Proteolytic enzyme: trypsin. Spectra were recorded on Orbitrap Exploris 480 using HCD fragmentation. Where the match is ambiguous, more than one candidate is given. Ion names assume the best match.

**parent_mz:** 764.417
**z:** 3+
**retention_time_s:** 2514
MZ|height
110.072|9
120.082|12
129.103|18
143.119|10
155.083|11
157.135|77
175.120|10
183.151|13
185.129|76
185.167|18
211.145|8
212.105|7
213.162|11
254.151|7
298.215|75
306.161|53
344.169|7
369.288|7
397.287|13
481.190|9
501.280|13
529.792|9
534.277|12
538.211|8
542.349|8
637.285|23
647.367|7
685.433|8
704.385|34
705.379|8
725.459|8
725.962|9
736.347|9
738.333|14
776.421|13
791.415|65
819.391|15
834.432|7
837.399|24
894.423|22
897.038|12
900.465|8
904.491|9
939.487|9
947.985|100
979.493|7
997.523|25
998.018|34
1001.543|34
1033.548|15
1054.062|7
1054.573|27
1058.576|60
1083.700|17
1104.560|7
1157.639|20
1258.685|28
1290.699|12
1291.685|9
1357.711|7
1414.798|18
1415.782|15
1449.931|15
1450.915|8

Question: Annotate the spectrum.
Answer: 175.12 = y1 +R | 306.16 = y2 +M | 534.28 = y4 +ID | 647.37 = y5 +L | 704.39 = y6 +G | 791.42 = y7 +S | 904.49 = y8 +I | 1001.54 = y9 +P | 501.28 = y9++ | 1058.58 = y10 +G | 529.79 = y10++ | 1157.64 = y11 +V | 1258.69 = y12 +T | 1414.80 = y14 +GV | 776.42 = y15++ +H | 947.99 = y18++ +PMD | 997.52 = y19++ +V | 1054.06 = y20++ +I | 185.13 = b2 +AI | 298.22 = b3 +I | 397.29 = b4 +V | 1033.55 = b10 | 1290.70 = b13 +TVG | 939.49 = y18-NH3++ | 157.14 = a2 | 369.29 = a4 | 155.08 = internal-GP | 183.15 = internal-PI-CO | 185.17 = internal-IV-CO | 211.15 = internal-PI | 213.16 = internal-IV | 254.15 = internal-VGP | 481.19 = internal-PMDH | 538.21 = internal-PMDHG | 637.29 = internal-PMDHGV | 110.07 = imm(H) | 998.02 = y19++ M+1

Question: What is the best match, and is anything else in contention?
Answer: AIIVPMDHGVTVGPISGLIDMR
Assignment confidence: 0.99